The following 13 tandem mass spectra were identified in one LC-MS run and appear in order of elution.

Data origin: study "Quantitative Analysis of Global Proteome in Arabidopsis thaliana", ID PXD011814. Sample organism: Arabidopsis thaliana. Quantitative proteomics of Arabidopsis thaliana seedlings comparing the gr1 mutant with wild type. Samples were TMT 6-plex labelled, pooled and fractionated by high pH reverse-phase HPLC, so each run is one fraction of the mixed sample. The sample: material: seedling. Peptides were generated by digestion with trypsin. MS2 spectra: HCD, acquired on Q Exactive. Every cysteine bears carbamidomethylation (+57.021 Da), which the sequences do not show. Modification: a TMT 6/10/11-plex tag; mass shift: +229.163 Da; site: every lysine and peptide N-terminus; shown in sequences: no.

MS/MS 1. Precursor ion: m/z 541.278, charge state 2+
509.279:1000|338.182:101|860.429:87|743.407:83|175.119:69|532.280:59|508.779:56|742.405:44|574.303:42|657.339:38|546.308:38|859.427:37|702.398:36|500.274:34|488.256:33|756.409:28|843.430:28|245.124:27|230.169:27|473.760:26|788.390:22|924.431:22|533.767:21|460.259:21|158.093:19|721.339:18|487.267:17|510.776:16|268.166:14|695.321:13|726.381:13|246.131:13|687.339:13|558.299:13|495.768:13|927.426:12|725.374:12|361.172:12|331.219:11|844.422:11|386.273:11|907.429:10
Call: TENM[+15.9949]VSR
Conf.: very likely
Peak annotations: 175.119 = y1 | 331.219 = b1 | 460.259 = b2 | 574.303 = b3 | 721.339 = b4 | 158.093 = y1-NH3 | 245.124 = y2-NH3 | 558.299 = y5-CH4SO | 687.339 = y6-CH4SO | 657.339 = b4-CH4SO | 756.409 = b5-CH4SO | 546.308 = a3 | 509.279 = prec-CH4SO 2+ | 230.169 = whole tag

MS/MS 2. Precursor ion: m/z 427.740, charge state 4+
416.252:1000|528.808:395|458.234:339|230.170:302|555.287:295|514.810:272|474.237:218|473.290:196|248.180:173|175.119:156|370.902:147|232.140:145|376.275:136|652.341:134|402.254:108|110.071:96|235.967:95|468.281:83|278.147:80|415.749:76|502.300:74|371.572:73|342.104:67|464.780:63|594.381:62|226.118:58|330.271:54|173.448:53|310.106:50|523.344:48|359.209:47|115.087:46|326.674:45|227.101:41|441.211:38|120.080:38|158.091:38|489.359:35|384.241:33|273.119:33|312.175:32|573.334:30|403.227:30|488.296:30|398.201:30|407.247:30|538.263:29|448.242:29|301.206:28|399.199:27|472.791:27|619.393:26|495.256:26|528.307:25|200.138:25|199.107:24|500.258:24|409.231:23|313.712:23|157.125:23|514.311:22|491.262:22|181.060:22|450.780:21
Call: EDKPQPPPEGR
Conf.: near certain
Peak annotations: 175.119 = y1 | 232.140 = y2 | 458.234 = y4 | 555.287 = y5 | 278.147 = y5 2+ | 652.341 = y6 | 326.674 = y6 2+ | 359.209 = b1 | 474.237 = b2 | 416.252 = b3 2+ | 464.780 = b4 2+ | 528.808 = b5 2+ | 158.091 = y1-NH3 | 441.211 = y4-NH3 | 538.263 = y5-NH3 | 407.247 = b3-H2O 2+ | 199.107 = int(PE-CO) | 226.118 = int(PQ) | 227.101 = int(PE) | 473.290 = int(DK) | 230.170 = whole tag

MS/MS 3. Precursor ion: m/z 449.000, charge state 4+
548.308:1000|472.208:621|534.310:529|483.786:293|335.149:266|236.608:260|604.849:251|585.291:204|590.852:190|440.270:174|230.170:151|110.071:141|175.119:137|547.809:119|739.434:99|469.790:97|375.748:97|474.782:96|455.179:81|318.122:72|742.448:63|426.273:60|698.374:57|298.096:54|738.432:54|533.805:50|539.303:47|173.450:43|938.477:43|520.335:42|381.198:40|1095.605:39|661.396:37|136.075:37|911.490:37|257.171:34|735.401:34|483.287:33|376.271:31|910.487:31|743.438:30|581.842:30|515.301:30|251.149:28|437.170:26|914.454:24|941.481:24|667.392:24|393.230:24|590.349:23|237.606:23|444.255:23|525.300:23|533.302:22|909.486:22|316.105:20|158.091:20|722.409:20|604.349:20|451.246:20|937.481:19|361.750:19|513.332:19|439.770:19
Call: YKESELIHCR
Conf.: near certain
Peak annotations: 175.119 = y1 | 335.149 = y2 | 472.208 = y3 | 236.608 = y3 2+ | 585.291 = y4 | 698.374 = y5 | 914.454 = y7 | 393.230 = b1 | 375.748 = b2 2+ | 440.270 = b3 2+ | 483.786 = b4 2+ | 1095.605 = b5 | 548.308 = b5 2+ | 604.849 = b6 2+ | 661.396 = b7 2+ | 158.091 = y1-NH3 | 318.122 = y2-NH3 | 455.179 = y3-NH3 | 474.782 = b4-H2O 2+ | 539.303 = b5-H2O 2+ | 251.149 = int(IH) | 298.096 = int(HC) | 110.071 = H immonium | 136.075 = Y immonium | 230.170 = whole tag

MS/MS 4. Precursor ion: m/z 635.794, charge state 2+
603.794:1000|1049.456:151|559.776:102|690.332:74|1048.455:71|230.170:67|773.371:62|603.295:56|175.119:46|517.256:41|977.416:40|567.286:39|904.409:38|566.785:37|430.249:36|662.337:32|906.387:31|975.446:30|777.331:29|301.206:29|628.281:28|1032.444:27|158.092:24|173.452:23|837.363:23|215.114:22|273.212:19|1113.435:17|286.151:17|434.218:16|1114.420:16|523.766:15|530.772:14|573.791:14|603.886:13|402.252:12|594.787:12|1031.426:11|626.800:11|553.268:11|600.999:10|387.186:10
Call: AEMEM[+15.9949]MAGR
Conf.: very likely
Peak annotations: 175.119 = y1 | 434.218 = y4 | 301.206 = b1 | 430.249 = b2 | 690.332 = b4 | 837.363 = b5 | 158.092 = y1-NH3 | 215.114 = y2-NH3 | 286.151 = y3-NH3 | 517.256 = y5-CH4SO | 777.331 = y7-CH4SO | 773.371 = b5-CH4SO | 904.409 = b6-CH4SO | 975.446 = b7-CH4SO | 273.212 = a1 | 402.252 = a2 | 662.337 = a4 | 603.794 = prec-CH4SO 2+ | 230.170 = whole tag

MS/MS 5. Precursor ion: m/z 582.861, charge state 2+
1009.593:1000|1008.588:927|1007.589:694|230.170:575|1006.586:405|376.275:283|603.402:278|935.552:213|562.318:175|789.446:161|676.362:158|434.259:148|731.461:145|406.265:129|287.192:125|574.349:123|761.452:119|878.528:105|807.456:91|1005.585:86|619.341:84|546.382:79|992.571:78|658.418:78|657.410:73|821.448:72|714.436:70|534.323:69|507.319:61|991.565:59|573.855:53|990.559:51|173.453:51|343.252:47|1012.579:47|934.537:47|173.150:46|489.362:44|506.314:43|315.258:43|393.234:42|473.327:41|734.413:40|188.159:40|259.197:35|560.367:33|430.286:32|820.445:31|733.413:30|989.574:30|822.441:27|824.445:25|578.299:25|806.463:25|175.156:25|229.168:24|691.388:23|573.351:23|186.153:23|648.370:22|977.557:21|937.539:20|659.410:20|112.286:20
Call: GFQGGIK
Conf.: near certain
Peak annotations: 376.275 = y1 | 489.362 = y2 | 546.382 = y3 | 603.402 = y4 | 731.461 = y5 | 878.528 = y6 | 287.192 = b1 | 434.259 = b2 | 562.318 = b3 | 619.341 = b4 | 676.362 = b5 | 789.446 = b6 | 714.436 = y5-NH3 | 259.197 = a1 | 406.265 = a2 | 534.323 = a3 | 648.370 = a5 | 761.452 = a6 | 573.855 = prec-H2O 2+ | 574.349 = prec-NH3 2+ | 230.170 = whole tag

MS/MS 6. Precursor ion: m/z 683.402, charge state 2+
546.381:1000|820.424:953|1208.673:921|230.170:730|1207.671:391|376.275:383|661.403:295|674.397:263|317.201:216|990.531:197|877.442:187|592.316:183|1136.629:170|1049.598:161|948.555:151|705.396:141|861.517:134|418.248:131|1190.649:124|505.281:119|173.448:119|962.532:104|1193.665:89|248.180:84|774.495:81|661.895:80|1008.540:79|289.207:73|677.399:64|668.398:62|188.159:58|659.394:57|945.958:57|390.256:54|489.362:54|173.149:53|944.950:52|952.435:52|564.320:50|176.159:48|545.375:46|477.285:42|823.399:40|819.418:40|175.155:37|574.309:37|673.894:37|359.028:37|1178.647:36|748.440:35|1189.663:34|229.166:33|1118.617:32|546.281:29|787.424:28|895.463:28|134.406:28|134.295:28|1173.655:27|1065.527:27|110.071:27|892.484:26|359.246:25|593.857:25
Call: STSSLDGLK
Conf.: near certain
Peak annotations: 376.275 = y1 | 489.362 = y2 | 546.381 = y3 | 661.403 = y4 | 774.495 = y5 | 861.517 = y6 | 948.555 = y7 | 1049.598 = y8 | 317.201 = b1 | 418.248 = b2 | 505.281 = b3 | 592.316 = b4 | 705.396 = b5 | 820.424 = b6 | 877.442 = b7 | 990.531 = b8 | 359.246 = y1-NH3 | 574.309 = b4-H2O | 289.207 = a1 | 390.256 = a2 | 477.285 = a3 | 564.320 = a4 | 677.399 = a5 | 962.532 = a8 | 674.397 = prec-H2O 2+ | 230.170 = whole tag

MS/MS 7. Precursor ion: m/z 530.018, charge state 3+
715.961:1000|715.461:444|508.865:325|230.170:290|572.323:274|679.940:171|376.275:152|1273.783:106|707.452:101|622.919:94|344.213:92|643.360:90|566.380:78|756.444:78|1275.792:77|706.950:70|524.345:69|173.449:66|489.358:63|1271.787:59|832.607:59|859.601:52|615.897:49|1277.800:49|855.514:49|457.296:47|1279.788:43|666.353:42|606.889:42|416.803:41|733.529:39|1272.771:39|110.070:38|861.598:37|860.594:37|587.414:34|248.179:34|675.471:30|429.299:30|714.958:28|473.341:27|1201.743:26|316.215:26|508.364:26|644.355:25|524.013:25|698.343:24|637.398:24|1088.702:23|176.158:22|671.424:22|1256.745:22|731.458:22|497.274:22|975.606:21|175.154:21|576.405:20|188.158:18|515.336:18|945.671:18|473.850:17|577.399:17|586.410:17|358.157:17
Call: NLDAIVKK
Conf.: near certain
Peak annotations: 376.275 = y1 | 733.529 = y2 | 832.607 = y3 | 416.803 = y3 2+ | 473.341 = y4 2+ | 508.865 = y5 2+ | 566.380 = y6 2+ | 622.919 = y7 2+ | 344.213 = b1 | 457.296 = b2 | 572.323 = b3 | 643.360 = b4 | 756.444 = b5 | 855.514 = b6 | 606.889 = b7 2+ | 316.215 = a1 | 429.299 = a2 | 524.013 = prec-H2O 3+ | 524.345 = prec-NH3 3+ | 230.170 = whole tag

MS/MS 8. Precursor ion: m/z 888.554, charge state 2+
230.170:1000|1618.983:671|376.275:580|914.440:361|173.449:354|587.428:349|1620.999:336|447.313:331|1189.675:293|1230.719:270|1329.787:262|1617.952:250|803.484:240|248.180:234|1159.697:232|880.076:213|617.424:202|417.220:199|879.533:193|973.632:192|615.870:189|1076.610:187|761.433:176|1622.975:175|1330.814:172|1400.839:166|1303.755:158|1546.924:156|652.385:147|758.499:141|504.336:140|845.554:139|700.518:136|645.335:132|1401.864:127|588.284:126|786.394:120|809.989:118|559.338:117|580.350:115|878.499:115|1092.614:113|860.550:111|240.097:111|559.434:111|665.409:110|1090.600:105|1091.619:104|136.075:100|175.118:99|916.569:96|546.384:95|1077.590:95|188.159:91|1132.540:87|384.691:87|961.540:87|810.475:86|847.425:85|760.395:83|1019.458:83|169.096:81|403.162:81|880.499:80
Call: KLCLGEAVAK
Conf.: near certain
Peak annotations: 376.275 = y1 | 447.313 = y2 | 546.384 = y3 | 617.424 = y4 | 803.484 = y6 | 916.569 = y7 | 1076.610 = y8 | 1189.675 = y9 | 587.428 = b1 | 700.518 = b2 | 860.550 = b3 | 973.632 = b4 | 1159.697 = b6 | 580.350 = b6 2+ | 1230.719 = b7 | 615.870 = b7 2+ | 1329.787 = b8 | 665.409 = b8 2+ | 1400.839 = b9 | 559.434 = a1 | 879.533 = prec-H2O 2+ | 230.170 = whole tag

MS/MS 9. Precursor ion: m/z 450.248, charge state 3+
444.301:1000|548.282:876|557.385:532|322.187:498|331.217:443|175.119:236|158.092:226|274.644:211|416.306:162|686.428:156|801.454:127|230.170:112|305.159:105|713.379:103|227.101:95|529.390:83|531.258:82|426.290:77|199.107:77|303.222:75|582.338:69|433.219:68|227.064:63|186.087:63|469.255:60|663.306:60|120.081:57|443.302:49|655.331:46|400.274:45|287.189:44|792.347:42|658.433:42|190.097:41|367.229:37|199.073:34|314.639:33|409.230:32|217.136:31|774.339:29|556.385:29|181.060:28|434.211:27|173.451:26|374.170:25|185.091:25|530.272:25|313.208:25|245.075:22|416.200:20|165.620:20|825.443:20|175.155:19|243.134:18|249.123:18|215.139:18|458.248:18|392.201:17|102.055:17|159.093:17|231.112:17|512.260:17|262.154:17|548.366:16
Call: TLLEDPEFR
Conf.: near certain
Peak annotations: 175.119 = y1 | 322.187 = y2 | 548.282 = y4 | 274.644 = y4 2+ | 663.306 = y5 | 792.347 = y6 | 331.217 = b1 | 444.301 = b2 | 557.385 = b3 | 686.428 = b4 | 801.454 = b5 | 158.092 = y1-NH3 | 305.159 = y2-NH3 | 433.219 = y3-H2O | 530.272 = y4-H2O | 531.258 = y4-NH3 | 774.339 = y6-H2O | 426.290 = b2-H2O | 303.222 = a1 | 416.306 = a2 | 529.390 = a3 | 658.433 = a4 | 199.107 = int(PE-CO) | 215.139 = int(LE-CO) | 227.064 = int(ED-H2O) | 227.101 = int(PE) | 243.134 = int(LE) | 245.075 = int(ED) | 374.170 = int(PEF) | 102.055 = E immonium | 120.081 = F immonium | 230.170 = whole tag

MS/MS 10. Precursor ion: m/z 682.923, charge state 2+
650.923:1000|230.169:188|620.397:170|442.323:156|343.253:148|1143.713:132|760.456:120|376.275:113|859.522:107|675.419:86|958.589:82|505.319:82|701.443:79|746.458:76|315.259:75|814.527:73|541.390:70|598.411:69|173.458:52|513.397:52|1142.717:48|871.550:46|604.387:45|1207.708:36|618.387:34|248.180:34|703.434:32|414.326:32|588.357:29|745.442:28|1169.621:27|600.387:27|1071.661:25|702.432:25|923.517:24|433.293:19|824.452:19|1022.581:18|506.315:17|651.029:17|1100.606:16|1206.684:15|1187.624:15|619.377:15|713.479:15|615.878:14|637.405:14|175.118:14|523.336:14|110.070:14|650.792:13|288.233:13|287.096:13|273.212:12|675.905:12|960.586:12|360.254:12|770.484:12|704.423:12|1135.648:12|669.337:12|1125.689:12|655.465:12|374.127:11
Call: LVVGM[+15.9949]PFK
Conf.: near certain
Peak annotations: 376.275 = y1 | 523.336 = y2 | 620.397 = y3 | 824.452 = y5 | 923.517 = y6 | 1022.581 = y7 | 343.253 = b1 | 442.323 = b2 | 541.390 = b3 | 598.411 = b4 | 745.442 = b5 | 506.315 = y2-NH3 | 703.434 = y4-CH4SO | 760.456 = y5-CH4SO | 859.522 = y6-CH4SO | 958.589 = y7-CH4SO | 315.259 = a1 | 414.326 = a2 | 513.397 = a3 | 650.923 = prec-CH4SO 2+ | 230.169 = whole tag

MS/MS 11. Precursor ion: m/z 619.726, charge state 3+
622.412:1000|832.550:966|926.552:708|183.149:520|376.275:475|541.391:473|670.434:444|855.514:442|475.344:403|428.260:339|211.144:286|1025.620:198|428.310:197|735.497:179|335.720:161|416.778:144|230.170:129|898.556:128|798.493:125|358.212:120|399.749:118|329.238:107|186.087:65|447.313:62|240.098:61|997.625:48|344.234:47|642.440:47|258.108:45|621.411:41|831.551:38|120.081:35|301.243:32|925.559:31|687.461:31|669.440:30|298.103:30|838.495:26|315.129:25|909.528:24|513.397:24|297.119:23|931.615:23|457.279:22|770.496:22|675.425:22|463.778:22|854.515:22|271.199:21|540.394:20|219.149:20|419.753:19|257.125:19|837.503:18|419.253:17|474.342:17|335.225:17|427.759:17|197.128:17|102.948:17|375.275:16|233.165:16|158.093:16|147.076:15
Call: VVIEQGAVPIFVK
Conf.: near certain
Peak annotations: 376.275 = y1 | 475.344 = y2 | 622.412 = y3 | 735.497 = y4 | 832.550 = y5 | 416.778 = y5 2+ | 931.615 = y6 | 329.238 = b1 | 428.310 = b2 | 541.391 = b3 | 670.434 = b4 | 798.493 = b5 | 855.514 = b6 | 926.552 = b7 | 1025.620 = b8 | 837.503 = b6-H2O | 838.495 = b6-NH3 | 909.528 = b7-NH3 | 301.243 = a1 | 513.397 = a3 | 642.440 = a4 | 770.496 = a5 | 898.556 = a7 | 997.625 = a8 | 158.093 = int(QG-CO) | 183.149 = int(PI-CO) | 186.087 = int(QG) | 197.128 = int(VP) | 211.144 = int(PI) | 240.098 = int(EQ-H2O) | 257.125 = int(QGA) | 258.108 = int(EQ) | 297.119 = int(EQG-H2O) | 315.129 = int(EQG) | 358.212 = int(PIF) | 457.279 = int(VPIF) | 120.081 = F immonium | 230.170 = whole tag

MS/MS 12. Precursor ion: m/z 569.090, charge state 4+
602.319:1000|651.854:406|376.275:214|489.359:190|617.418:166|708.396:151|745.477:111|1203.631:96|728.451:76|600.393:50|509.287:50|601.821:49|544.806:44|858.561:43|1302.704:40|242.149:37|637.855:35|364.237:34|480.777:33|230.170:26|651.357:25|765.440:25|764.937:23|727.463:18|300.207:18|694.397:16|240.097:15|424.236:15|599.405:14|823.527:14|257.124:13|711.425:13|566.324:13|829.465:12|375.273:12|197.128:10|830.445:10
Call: RAEGGFLGADVILQQLK
Conf.: near certain
Peak annotations: 376.275 = y1 | 489.359 = y2 | 617.418 = y3 | 745.477 = y4 | 858.561 = y5 | 424.236 = b6 2+ | 480.777 = b7 2+ | 509.287 = b8 2+ | 544.806 = b9 2+ | 1203.631 = b10 | 602.319 = b10 2+ | 1302.704 = b11 | 651.854 = b11 2+ | 708.396 = b12 2+ | 764.937 = b13 2+ | 599.405 = y3-H2O | 600.393 = y3-NH3 | 727.463 = y4-H2O | 728.451 = y4-NH3 | 242.149 = int(LQ) | 257.124 = int(QQ) | 230.170 = whole tag | 765.440 = b13 2+ 13C

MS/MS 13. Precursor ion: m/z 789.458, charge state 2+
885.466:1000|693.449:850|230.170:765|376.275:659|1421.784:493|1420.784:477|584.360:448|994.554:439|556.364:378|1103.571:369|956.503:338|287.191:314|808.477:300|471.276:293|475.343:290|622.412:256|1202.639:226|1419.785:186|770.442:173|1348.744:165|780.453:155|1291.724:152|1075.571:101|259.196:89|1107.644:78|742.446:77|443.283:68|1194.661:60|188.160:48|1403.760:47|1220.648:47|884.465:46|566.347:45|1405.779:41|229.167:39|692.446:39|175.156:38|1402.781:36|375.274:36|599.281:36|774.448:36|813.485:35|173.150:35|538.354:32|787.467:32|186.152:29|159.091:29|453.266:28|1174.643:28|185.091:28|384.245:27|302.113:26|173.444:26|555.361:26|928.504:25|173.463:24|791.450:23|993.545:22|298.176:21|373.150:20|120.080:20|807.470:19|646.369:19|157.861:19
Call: GPSIWDAFVK
Conf.: near certain
Peak annotations: 376.275 = y1 | 475.343 = y2 | 622.412 = y3 | 693.449 = y4 | 808.477 = y5 | 994.554 = y6 | 1107.644 = y7 | 1194.661 = y8 | 1291.724 = y9 | 646.369 = y9 2+ | 287.191 = b1 | 384.245 = b2 | 471.276 = b3 | 584.360 = b4 | 770.442 = b5 | 885.466 = b6 | 956.503 = b7 | 1103.571 = b8 | 1202.639 = b9 | 791.450 = y5-NH3 | 453.266 = b3-H2O | 566.347 = b4-H2O | 259.196 = a1 | 443.283 = a3 | 556.364 = a4 | 742.446 = a5 | 928.504 = a7 | 1075.571 = a8 | 1174.643 = a9 | 780.453 = prec-H2O 2+ | 185.091 = int(PS) | 298.176 = int(PSI) | 302.113 = int(WD) | 373.150 = int(WDA) | 599.281 = int(PSIWD) | 120.080 = F immonium | 159.091 = W immonium | 230.170 = whole tag